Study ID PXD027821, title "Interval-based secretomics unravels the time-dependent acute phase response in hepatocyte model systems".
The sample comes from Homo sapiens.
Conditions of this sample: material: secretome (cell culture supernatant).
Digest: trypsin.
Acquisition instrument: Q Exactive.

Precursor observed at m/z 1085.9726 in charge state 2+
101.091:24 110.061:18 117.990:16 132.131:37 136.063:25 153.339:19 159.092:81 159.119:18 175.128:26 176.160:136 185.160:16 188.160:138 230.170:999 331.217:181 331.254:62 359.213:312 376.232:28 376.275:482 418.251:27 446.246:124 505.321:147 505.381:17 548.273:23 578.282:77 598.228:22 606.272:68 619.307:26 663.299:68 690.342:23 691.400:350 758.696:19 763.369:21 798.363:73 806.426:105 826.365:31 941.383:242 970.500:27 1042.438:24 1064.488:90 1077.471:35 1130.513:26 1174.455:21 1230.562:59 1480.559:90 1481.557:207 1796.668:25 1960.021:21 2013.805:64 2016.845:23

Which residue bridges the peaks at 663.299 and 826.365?
Difference 163.066, in line with tyrosine (Y) (residue mass 163.063).

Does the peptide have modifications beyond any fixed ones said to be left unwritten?
Yes, the peptide is modified: a TMT 6/10/11-plex tag on the N-terminus, carbamidomethylation on C3, carbamidomethylation on C8 and a TMT 6/10/11-plex tag on K13.

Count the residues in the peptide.
Its length is 13 residues.

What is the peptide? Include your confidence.
(tmt)-ESC(cam)GYDTC(cam)YDWEK(tmt) - 99%

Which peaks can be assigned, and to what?
159.09 → immonium W
230.17 → tag ion
331.22 → a1
359.21 → b1
376.28 → y1
418.25 → a2
446.25 → b2
505.32 → y2
578.28 → a3
606.27 → b3
663.30 → b4
691.40 → y3
798.36 → a5
806.43 → y4
826.37 → b5
941.38 → b6
1042.44 → b7
1077.47 → precursor-NH3++
1230.56 → y7
1480.56 → b10

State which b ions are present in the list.
b1, b2, b3, b4, b5, b6, b7 and b10.